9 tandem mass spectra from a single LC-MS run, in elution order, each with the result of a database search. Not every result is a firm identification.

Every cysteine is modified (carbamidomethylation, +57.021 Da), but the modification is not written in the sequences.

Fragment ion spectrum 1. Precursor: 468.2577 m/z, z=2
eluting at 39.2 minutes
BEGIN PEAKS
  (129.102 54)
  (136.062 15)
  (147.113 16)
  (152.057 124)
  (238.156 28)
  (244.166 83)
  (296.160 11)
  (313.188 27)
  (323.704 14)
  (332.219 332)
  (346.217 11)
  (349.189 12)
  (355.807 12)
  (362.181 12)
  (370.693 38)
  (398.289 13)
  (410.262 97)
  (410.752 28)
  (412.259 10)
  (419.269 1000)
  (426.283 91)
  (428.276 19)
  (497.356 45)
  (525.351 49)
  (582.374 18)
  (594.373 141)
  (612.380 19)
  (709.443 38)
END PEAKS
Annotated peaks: 129.102: y1-H2O, 147.113: y1, 244.166: y2, 313.188: y3-H3PO4, 346.217: b7-H3PO4^2+, 398.289: a4, 412.259: y4-H3PO4, 419.269: precursor-H3PO4^2+, 426.283: b4, 497.356: a5, 525.351: b5, 594.373: b6-H3PO4
Hits:
- RAVVVS(+79.97)PK (99%)
Elemental formula: C38H71N12O13P | Mass error: +0.8 ppm | Bonds covered: 4 of 7 | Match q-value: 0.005

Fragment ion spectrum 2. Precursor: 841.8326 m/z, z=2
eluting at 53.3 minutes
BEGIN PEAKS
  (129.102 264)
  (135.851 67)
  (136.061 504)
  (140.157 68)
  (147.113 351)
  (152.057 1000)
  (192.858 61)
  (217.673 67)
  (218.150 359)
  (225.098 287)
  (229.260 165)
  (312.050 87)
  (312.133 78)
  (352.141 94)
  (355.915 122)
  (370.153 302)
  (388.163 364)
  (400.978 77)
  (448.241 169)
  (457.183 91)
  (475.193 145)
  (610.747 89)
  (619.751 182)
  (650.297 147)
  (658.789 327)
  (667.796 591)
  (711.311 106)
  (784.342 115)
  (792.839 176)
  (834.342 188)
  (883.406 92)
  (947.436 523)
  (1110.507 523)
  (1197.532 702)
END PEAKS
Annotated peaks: 129.102: y1-H2O, 147.113: y1, 218.150: y2, 225.098: int SH, 370.153: b3-H2O, 388.163: b3, 448.241: y4, 457.183: b4-H2O, 475.193: b4, 619.751: b11-H3PO4^2+, 650.297: y6, 667.796: y12-H3PO4^2+, 711.311: y13-H3PO4^2+, 792.839: precursor-H3PO4^2+, 834.342: y8-H3PO4, 947.436: y9-H3PO4, 1197.532: y11-H3PO4
Hits:
- YSHSYLS(+79.97)DSDTEAK (98%)
Elemental formula: C68H100N17O31P | Mass error: -0.1 ppm | Bonds covered: 6 of 13

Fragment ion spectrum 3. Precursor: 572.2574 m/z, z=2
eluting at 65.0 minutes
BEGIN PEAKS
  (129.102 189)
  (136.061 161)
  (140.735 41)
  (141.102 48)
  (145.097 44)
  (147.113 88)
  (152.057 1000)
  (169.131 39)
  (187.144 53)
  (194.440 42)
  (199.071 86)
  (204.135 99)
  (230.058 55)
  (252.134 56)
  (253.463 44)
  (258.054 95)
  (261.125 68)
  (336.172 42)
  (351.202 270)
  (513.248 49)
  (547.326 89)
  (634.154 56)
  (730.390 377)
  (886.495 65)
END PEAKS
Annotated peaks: 129.102: y1-H2O, 147.113: y1, 199.071: b2-H2O, 204.135: y2, 351.202: y3, 547.326: y5, 730.390: y7-H3PO4
Hits:
- ESVNS(+79.97)PVFGK (98%)
Elemental formula: C47H75N12O19P | Mass error: -0.6 ppm | Bonds covered: 4 of 9

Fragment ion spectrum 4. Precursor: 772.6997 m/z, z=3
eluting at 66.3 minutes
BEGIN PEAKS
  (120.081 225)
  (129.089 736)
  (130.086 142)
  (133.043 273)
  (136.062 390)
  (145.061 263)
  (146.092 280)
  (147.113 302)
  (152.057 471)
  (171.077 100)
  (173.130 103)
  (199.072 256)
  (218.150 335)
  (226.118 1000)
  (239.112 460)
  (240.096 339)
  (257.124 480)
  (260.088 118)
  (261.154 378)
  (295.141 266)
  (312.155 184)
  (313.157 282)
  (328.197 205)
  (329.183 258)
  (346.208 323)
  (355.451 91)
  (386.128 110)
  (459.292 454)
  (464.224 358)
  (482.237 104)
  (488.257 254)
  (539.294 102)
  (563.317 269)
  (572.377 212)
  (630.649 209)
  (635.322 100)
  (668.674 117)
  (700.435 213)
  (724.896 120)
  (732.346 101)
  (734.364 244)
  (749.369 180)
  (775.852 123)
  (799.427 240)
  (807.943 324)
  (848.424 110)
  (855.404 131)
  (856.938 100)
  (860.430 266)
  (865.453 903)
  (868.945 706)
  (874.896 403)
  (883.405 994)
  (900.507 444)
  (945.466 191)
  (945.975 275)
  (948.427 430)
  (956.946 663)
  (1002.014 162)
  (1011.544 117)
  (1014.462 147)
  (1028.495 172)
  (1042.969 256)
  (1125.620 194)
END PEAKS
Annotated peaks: 130.086: y1-NH3, 147.113: y1, 218.150: y2, 239.112: b2-H2O, 240.096: b2-NH3, 257.124: b2, 328.197: y3-H2O, 329.183: y3-NH3, 346.208: y3, 459.292: y4, 464.224: b4-H2O, 482.237: b4, 563.317: y10^2+, 572.377: y5, 700.435: y6, 868.945: y16-H3PO4^2+, 900.507: y8, 1011.544: y9-NH3, 1125.620: y10
Hits:
- QQPQPSQTES(+79.97)PQEAQIIQAK (65%)
- QQPQPSQT(+79.97)ESPQEAQIIQAK (15%)
- QQPQPS(+79.97)QTESPQEAQIIQAK (15%)
The doubt is over which residue is modified.

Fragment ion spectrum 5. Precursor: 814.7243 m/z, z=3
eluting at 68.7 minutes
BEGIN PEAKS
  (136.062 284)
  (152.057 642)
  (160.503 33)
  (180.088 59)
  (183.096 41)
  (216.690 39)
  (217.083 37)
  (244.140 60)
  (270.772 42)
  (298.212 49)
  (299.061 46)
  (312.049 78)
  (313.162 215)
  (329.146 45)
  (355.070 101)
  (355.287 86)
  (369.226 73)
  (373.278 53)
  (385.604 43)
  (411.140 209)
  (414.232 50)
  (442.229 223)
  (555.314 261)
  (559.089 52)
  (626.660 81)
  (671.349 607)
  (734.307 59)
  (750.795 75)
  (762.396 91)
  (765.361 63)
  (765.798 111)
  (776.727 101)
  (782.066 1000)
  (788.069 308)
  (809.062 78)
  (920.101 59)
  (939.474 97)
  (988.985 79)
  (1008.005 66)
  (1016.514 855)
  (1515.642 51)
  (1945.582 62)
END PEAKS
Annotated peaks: 244.140: b2, 313.162: b3-H3PO4, 369.226: y3, 411.140: b3, 671.349: y12^2+, 782.066: precursor-H3PO4^3+, 939.474: y17^2+, 1008.005: y19-NH3^2+, 1016.514: y19^2+
Hits:
- SRS(+79.97)PGPPQVDGTPTMSLERPPR (60%)

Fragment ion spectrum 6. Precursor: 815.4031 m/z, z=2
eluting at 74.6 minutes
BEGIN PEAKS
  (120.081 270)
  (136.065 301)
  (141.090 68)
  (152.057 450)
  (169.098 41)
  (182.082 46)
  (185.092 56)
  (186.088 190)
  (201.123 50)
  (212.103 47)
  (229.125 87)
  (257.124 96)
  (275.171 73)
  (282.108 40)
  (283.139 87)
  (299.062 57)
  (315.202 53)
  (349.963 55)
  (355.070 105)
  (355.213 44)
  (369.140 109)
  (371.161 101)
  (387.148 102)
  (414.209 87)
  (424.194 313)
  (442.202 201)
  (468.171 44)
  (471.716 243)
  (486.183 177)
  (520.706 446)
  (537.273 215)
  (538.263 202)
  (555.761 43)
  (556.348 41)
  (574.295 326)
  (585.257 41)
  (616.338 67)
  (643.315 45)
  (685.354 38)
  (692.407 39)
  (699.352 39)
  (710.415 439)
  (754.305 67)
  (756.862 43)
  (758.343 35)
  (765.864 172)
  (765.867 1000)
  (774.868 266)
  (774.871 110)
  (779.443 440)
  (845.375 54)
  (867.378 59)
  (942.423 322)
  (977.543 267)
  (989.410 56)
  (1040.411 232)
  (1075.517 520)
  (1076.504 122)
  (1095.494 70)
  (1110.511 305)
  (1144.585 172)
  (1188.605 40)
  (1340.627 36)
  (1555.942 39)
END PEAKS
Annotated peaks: 186.088: b3, 201.123: y2-NH3, 257.124: b4, 275.171: y3, 371.161: b6, 414.209: a7, 424.194: b7-H2O, 442.202: b7, 537.273: b8-H2O, 538.263: y11^2+, 556.348: y6, 710.415: y8, 779.443: y9-H3PO4, 977.543: y11-H3PO4, 1075.517: y11, 1144.585: b15-H3PO4, 1188.605: y12
Hits:
- GGAAGGALPTS(+79.97)PGPALGAK (95%)
Elemental formula: C67H113N20O25P | Mass error: -0.4 ppm | Bonds covered: 8 of 18

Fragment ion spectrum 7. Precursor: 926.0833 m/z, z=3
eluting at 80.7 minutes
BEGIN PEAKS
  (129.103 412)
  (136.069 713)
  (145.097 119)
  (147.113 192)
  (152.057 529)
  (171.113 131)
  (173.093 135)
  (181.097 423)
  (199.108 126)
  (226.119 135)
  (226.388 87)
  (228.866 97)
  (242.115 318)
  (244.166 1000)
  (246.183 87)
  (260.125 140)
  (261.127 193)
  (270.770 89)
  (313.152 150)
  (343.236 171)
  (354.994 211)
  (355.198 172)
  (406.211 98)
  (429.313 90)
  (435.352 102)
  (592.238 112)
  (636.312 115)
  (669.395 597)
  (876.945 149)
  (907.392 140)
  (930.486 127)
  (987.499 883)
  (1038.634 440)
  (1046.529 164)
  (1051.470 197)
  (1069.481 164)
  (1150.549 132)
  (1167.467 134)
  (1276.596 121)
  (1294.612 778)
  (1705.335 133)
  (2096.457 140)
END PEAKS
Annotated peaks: 129.103: y1-H2O, 145.097: a2, 147.113: y1, 171.113: int TP-CO, 173.093: b2, 181.097: int TP-H2O, 199.108: int TP, 226.119: int PQ, 242.115: b3-H2O, 244.166: y2, 260.125: b3, 313.152: int PQS, 355.198: b4-H2O, 669.395: y6, 987.499: y9, 1150.549: y10, 1167.467: b12-H2O, 1276.596: y12-H2O, 1294.612: y12
Hits:
- TASISSS(+79.97)PSEGTPTVGSYGCTPQSLPK (50%)
- TASISSSPSEGT(+79.97)PTVGSYGCTPQSLPK (15%)
- TASISS(+79.97)SPSEGTPTVGSYGCTPQSLPK (10%)
- TASISSSPS(+79.97)EGTPTVGSYGCTPQSLPK (10%)
The doubt is over which residue is modified.

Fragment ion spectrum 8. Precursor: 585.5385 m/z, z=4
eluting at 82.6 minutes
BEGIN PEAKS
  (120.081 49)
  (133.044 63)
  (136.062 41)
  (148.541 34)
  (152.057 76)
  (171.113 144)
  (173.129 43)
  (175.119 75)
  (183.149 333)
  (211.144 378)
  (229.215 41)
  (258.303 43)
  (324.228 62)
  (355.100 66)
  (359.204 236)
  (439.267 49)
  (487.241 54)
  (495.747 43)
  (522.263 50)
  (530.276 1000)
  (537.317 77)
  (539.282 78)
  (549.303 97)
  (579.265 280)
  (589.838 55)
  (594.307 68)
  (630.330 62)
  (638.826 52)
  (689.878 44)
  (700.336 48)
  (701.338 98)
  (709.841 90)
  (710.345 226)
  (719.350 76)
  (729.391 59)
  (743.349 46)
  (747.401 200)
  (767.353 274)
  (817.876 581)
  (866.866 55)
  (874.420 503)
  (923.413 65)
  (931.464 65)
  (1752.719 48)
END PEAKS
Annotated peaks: 133.044: immonium C(cam), 171.113: b2, 175.119: y1, 183.149: int LP-CO, 211.144: int LP, 324.228: int LPL, 359.204: y3, 530.276: y10-H3PO4^2+, 579.265: y10^2+, 594.307: y11-H3PO4^2+, 700.336: int PLLTDC, 709.841: y13-H3PO4^2+, 767.353: y14-H3PO4^2+, 817.876: y15-H3PO4^2+, 866.866: y15^2+, 874.420: y16-H3PO4^2+, 923.413: y16^2+
Hits:
- LGLPLLTDCAQPSRPHGS(+79.97)PSR (90%)
- LGLPLLTDCAQPS(+79.97)RPHGSPSR (5%)
The doubt is over which residue is modified.
Elemental formula: C96H160N31O33PS | Mass error: -0.2 ppm | Bonds covered: 6 of 20

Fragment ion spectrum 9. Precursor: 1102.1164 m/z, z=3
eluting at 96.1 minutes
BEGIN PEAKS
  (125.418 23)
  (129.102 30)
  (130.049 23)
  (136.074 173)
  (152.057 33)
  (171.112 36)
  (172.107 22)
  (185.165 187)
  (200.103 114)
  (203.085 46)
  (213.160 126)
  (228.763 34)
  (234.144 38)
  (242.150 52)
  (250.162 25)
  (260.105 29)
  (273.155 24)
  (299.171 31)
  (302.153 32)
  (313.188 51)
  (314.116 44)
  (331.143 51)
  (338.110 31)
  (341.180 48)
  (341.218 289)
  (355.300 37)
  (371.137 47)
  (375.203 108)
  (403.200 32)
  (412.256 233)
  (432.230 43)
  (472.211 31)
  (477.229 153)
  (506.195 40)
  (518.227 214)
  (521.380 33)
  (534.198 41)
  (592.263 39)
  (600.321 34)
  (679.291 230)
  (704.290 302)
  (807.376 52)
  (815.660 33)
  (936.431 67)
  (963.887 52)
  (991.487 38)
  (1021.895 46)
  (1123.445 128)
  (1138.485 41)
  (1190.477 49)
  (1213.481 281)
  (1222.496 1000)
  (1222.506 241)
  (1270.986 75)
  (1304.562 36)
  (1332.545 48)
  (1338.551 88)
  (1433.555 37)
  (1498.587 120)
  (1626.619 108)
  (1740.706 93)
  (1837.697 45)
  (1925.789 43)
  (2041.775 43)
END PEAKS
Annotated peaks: 129.102: y1-H2O, 136.074: immonium Y, 172.107: int QA-CO, 185.165: a2, 200.103: int QA, 203.085: int AM, 213.160: b2, 234.144: y2, 242.150: int LQ, 260.105: int AMG, 313.188: int LQA, 331.143: y6-H2O^2+, 341.218: b3, 403.200: int PTGF, 412.256: b4, 477.229: y4, 518.227: int PTGFD, 592.263: y5, 600.321: b6, 679.291: y6, 807.376: y7, 936.431: y8, 963.887: y17-H3PO4^2+, 1123.445: y20-H3PO4^2+, 1138.485: y10, 1222.496: y22-H3PO4^2+, 1332.545: y24-H3PO4^2+, 1338.551: y12-H3PO4, 1433.555: y26-H3PO4^2+, 1498.587: y13-H3PO4, 1740.706: y15-H3PO4, 2041.775: y18-H3PO4
Hits:
- VLQAMGYPTGFDADIECMS(+79.97)SDEKSDNESK (95%)
Elemental formula: C133H207N34O56PS3 | Mass error: -0.6 ppm | Bonds covered: 11 of 28

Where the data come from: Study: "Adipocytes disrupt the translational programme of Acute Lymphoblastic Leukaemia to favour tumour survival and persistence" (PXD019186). The origin of the sample is Homo sapiens. The study asks how bone marrow adipocytes change the signalling of acute lymphoblastic leukaemia cells. Nalm-6 cells were co-cultured with 3T3-L1 adipocytes or pre-adipocytes for 24 or 72 h, then profiled by label-free phosphoproteomics. There were two biological replicates per condition, each injected twice. Conditions of this sample: strain: Nalm-6; material: leukaemia cells isolated from co-culture; health: acute lymphoblastic leukaemia; medium: RPMI 1640 with 10% FBS; extract: phosphopeptides (TiO2 enrichment). Proteolytic enzyme: trypsin. For these measurements the instrument was Q Exactive.